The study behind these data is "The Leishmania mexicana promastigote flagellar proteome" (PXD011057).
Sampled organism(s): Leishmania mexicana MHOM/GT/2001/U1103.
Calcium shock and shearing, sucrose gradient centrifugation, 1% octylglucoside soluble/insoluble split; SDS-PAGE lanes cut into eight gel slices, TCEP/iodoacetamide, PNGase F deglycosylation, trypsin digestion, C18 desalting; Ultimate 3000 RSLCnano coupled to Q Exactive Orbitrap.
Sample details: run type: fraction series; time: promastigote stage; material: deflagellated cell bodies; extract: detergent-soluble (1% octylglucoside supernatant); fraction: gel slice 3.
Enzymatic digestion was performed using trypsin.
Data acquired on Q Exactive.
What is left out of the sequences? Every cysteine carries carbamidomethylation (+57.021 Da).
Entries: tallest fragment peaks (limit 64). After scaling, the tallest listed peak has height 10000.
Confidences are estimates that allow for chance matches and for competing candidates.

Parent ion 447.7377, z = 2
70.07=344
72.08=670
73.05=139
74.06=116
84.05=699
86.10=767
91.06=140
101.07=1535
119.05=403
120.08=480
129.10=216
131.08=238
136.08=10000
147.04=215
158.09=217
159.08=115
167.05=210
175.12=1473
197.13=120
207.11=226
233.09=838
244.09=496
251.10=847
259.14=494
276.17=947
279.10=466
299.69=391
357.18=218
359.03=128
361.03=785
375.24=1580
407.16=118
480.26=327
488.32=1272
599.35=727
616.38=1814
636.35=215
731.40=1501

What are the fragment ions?
| m/z | ion |
|---|---|
| 175.12 | y1 |
| 276.17 | y2 |
| 375.24 | y3 |
| 488.32 | y4 |
| 616.38 | y5 |
| 731.40 | y6 |
| 279.10 | b2 |
| 407.16 | b3 |
| 158.09 | y1-17 |
| 259.14 | y2-17 |
| 599.35 | y5-17 |
| 299.69 | y5-18^2+ |
| 251.10 | a2 |
| 244.09 | internal-DQ |
| 357.18 | internal-DQL |
| 72.08 | immonium V |
| 74.06 | immonium T |
| 84.05 | immonium Q-17 |
| 86.10 | immonium L/I |
| 101.07 | immonium Q |
| 136.08 | immonium Y |

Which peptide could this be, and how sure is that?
{"YDQLVTR": "high"}

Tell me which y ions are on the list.
y1, y2, y3, y4, y5 and y6.